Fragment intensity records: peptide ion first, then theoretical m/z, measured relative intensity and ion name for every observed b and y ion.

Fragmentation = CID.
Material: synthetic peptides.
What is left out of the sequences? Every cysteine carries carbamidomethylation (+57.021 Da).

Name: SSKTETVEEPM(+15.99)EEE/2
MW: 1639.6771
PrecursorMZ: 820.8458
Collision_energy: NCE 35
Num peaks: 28
277.103 2 y2
303.166 1 b3
367.190 1 b7++
404.214 1 b4
406.146 4 y3
496.233 1 b9++
533.257 7 b5
553.181 2 y4
618.277 1 b11++
634.304 9 b6
650.234 100 y5
682.798 3 b12++
733.373 55 b7
747.319 21 b13++
777.330 1 y13++
779.276 30 y6
862.415 35 b8
908.319 40 y7
991.458 74 b9
1007.387 14 y8
1088.511 1 b10
1108.435 10 y9
1235.546 5 b11
1237.478 2 y10
1338.525 5 y11
1364.589 7 b12
1466.620 1 y12
1493.631 1 b13

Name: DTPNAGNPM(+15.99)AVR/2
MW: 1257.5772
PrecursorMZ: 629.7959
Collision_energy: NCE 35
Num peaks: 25
175.119 1 y1
217.082 1 b2
274.187 1 y2
314.135 1 b3
345.224 1 y3
352.181 1 y6++
416.211 1 y8++
428.178 1 b4
473.232 1 y9++
492.260 1 y4
499.215 5 b5
521.759 100 y10++
556.236 2 b6
572.282 3 y11++
589.313 13 y5
670.279 4 b7
703.356 3 y6
760.377 11 y7
767.332 1 b8
831.414 2 y8
914.367 1 b9
945.457 1 y9
985.404 1 b10
1042.510 2 y10
1084.473 2 b11

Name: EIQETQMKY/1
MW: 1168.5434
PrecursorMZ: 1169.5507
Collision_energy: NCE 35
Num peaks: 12
371.193 14 b3
441.217 4 y3
500.235 10 b4
569.275 15 y4
601.283 38 b5
670.323 41 y5
729.341 46 b6
799.365 23 y6
860.382 100 b7
927.424 20 y7
988.477 43 b8
1040.508 22 y8

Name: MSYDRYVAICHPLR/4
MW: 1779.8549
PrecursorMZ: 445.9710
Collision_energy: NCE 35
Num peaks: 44
175.119 1 y1
193.132 1 y3++
219.080 5 b2
228.120 1 y5+++
261.661 1 y4++
265.815 1 y6+++
288.203 1 y2
289.494 1 y7+++
322.517 1 y8+++
327.139 1 b5++
341.676 2 y5++
376.871 1 y9+++
382.143 1 b3
385.256 6 y3
398.218 3 y6++
408.671 2 b6++
428.905 2 y10+++
458.205 1 b7++
466.209 2 b11+++
467.247 8 y11+++
483.271 2 y8++
493.724 1 b8++
497.170 1 b4
498.560 1 b12+++
521.601 100 y12+++
536.255 1 b13+++
550.266 1 b9++
564.803 1 y9++
630.281 1 b10++
653.271 1 b5
682.345 2 y5
698.810 1 b11++
700.367 1 y11++
747.337 1 b12++
781.898 1 y12++
795.429 1 y6
816.334 1 b6
866.466 1 y7
915.403 1 b7
965.535 1 y8
986.440 1 b8
1099.524 1 b9
1128.598 1 y9
1259.555 1 b10

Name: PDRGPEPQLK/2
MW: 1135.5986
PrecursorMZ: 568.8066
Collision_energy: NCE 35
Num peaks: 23
213.087 1 b2
260.197 9 y2
326.656 1 b6++
356.205 1 y6++
369.188 9 b3
375.182 2 b7++
384.716 1 y7++
388.255 1 y3
426.210 1 b4
439.212 25 b8++
462.767 63 y8++
485.308 74 y4
495.754 21 b9++
520.280 7 y9++
523.262 6 b5
652.305 100 b6
711.404 2 y6
749.358 5 b7
768.425 13 y7
877.416 31 b8
924.526 1 y8
990.500 31 b9
1039.553 2 y9

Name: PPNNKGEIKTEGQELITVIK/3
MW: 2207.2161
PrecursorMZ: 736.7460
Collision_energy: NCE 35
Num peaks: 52
260.197 9 y2
276.150 1 b5++
287.202 1 y5++
309.156 3 b3
359.265 6 y3
369.182 2 b7++
408.265 2 y7++
423.199 6 b4
425.725 7 b8++
460.313 23 y4
472.295 3 y8++
489.772 72 b9++
540.296 24 b10++
551.294 25 b5
565.327 3 y10++
573.397 16 y5
604.817 32 b11++
608.315 7 b6
633.328 15 b12++
679.898 28 y12++
686.481 25 y6
697.357 16 b13++
737.358 1 b7
761.878 15 b14++
800.961 4 y14++
815.524 26 y7
818.420 43 b15++
829.472 13 y15++
850.442 40 b8
874.963 26 b16++
893.520 12 y16++
925.486 45 b17++
943.582 18 y8
950.541 10 y17++
975.021 100 b18++
978.537 22 b9
1000.604 66 y9
1007.563 14 y18++
1031.563 57 b19++
1056.089 32 y19++
1079.584 3 b10
1129.646 35 y10
1208.627 3 b11
1230.694 53 y11
1265.648 1 b12
1358.789 3 y12
1393.707 1 b13
1471.873 1 y13
1522.750 1 b14
1600.916 1 y14
1635.834 1 b15
1748.918 1 b16

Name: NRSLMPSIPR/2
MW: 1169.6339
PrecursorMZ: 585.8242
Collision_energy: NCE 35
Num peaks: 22
175.119 3 y1
271.151 8 b2
272.172 10 y2
285.174 1 y5++
350.184 1 b6++
358.183 12 b3
385.256 2 y3
407.236 1 y7++
450.242 3 b8++
471.267 11 b4
472.288 4 y4
528.803 6 y9++
569.341 55 y5
602.308 100 b5
699.361 1 b6
700.381 13 y6
786.393 7 b7
813.465 14 y7
899.477 32 b8
900.497 47 y8
996.530 5 b9
1056.598 1 y9

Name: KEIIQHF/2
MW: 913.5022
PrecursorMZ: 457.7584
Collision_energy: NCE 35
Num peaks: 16
166.086 11 y1
258.145 8 b2
272.648 1 y4++
303.145 40 y2
306.689 1 b5++
329.190 1 y5++
371.229 13 b3
375.219 57 b6++
393.711 1 y6++
431.204 14 y3
484.313 14 b4
544.288 27 y4
612.372 39 b5
657.372 70 y5
749.430 28 b6
786.414 100 y6